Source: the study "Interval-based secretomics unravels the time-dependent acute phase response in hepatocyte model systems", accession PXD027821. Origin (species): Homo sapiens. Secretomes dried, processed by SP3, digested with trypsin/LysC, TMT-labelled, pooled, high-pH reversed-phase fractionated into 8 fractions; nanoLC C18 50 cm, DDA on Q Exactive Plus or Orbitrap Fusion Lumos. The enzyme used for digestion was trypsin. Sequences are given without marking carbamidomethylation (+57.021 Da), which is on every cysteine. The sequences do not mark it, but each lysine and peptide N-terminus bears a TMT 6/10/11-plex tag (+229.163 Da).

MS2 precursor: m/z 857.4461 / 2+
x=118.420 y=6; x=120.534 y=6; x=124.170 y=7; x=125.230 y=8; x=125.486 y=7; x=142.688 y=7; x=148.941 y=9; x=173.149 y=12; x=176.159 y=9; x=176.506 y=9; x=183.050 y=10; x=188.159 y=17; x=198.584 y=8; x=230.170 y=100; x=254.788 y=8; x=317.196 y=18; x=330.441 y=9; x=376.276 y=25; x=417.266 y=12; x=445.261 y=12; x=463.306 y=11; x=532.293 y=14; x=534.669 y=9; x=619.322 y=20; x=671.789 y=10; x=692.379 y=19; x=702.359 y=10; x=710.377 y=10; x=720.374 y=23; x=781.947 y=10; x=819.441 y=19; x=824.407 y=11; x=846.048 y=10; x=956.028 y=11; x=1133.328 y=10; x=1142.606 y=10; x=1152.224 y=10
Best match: SQSSTVANCSSK, probability 99%
Mods: only the fixed ones | Molecular formula: C63[13C]8H122N18[15N]2O26S | Calculated monoisotopic mass: 1712.8769 Da | Mass error: +0.4 ppm | Explained intensity: 59% | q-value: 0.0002 | Protein match: E3 ubiquitin-protein ligase SH3RF1 (SH3RF1, Q7Z6J0) | Species: Homo sapiens | Measured neutral mass: 1712.878 Da | Order taken from the database: C9-S10
Labelled peaks:
376.276  y(1)
463.306  y(2)
710.377  y(4)
824.407  y(5)
317.196  b(1)
445.261  b(2)
532.293  b(3)
619.322  b(4)
720.374  b(5)
819.441  b(6)
702.359  b(5)-H2O
417.266  a(2)
692.379  a(5)
230.170  tag ion